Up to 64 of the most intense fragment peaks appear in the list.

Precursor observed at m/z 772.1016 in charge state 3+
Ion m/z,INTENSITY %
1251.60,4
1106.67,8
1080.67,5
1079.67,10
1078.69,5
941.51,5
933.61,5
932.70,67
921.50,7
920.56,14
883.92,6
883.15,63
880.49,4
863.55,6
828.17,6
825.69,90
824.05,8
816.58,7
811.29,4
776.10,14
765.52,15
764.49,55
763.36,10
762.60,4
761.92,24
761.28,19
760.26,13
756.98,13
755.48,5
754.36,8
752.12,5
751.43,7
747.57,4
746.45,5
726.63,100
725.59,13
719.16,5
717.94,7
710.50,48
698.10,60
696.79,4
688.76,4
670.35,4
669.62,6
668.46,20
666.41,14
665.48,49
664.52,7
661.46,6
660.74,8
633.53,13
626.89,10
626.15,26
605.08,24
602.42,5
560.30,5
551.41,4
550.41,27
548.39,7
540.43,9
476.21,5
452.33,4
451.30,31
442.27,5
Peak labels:
ion	m/z
b1	442.27
y1	451.30
y1 isotope	452.33
b7(2+)	540.43
y2	550.41
y2 isotope	551.41
b8(2+)	605.08
b9(2+)	633.53
y3	665.48
y3 isotope	666.41
b3	668.46
b3 isotope	669.62
b10(2+)	698.10
b4	725.59
b11(2+)	726.63
y4-H2O	746.45
y4	764.49
y4 isotope	765.52
b12(2+)	776.10
y13(2+)	824.05
b13(2+)	825.69
y5	863.55
y14(2+)	880.49
b14(2+)	883.15
y6	920.56
y6 isotope	921.50
b15(2+)	932.70
b7	1079.67
b7 isotope	1080.67
y8	1106.67
Candidates, best first: {"(+304.21)-HLLGPQEEGEGVVDVK(+304.21)": "99%"}
PTMs: a TMTpro tag on the N-terminus and a TMTpro tag on K16; Formula: C90[13C]14H170N22[15N]4O32; Calculated monoisotopic mass: 2313.2826 Da; Error: +0.2 ppm; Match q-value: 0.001; Protein match: Peroxisomal membrane protein PEX14 (PEX14, O75381); Residues: 291-306; Cleavage: one end was not made by the enzyme; Order taken from the database: P5-E7

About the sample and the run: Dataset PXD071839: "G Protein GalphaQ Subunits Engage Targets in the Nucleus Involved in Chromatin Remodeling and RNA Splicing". The sample was prepared from Homo sapiens. Sample details: strain: HEK293A; material: cells; extract: streptavidin pulldown of biotinylated proteins; multiplexed conditions: Galphaq(Q209L)-TurboID, Galphaq(wild type)-TurboID, TurboID-CaaX control. The proteins had been digested by trypsin. Data were collected with CID fragmentation on Orbitrap Fusion. The fragment scans are low resolution (about ±0.5 m/z).